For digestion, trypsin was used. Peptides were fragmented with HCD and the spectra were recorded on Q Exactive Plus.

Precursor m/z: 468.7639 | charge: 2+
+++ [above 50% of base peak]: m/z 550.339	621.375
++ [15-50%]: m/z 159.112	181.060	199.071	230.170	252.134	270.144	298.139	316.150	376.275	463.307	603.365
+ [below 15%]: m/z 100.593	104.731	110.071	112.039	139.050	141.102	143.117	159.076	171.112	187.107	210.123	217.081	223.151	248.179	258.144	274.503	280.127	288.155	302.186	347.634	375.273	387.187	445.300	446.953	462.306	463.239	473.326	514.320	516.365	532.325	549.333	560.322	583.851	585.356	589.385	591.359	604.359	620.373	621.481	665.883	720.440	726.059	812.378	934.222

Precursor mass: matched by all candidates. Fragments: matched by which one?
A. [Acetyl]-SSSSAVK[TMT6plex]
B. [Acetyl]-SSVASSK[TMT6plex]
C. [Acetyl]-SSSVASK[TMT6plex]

B, which is [Acetyl]-SSVASSK[TMT6plex].

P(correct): 99%
What each peak is: y_4 = 621.38; y_3 = 550.34; y_2 = 463.31; b_3-H2O = 298.14; y_1 = 376.28; b_3 = 316.15; b_2-H2O = 199.07; internal SV-CO = 159.11; tag ion = 230.17; y_4-H2O = 603.37; a_3 = 288.16; b_2 = 217.08; b_4 = 387.19; internal SV = 187.11; y_3-H2O = 532.33; internal VA-CO = 143.12; internal VA = 171.11; y_4-H2O(2+) = 302.19; internal SVA = 258.14; y_5 = 720.44; y_2-H2O = 445.30; internal AS = 159.08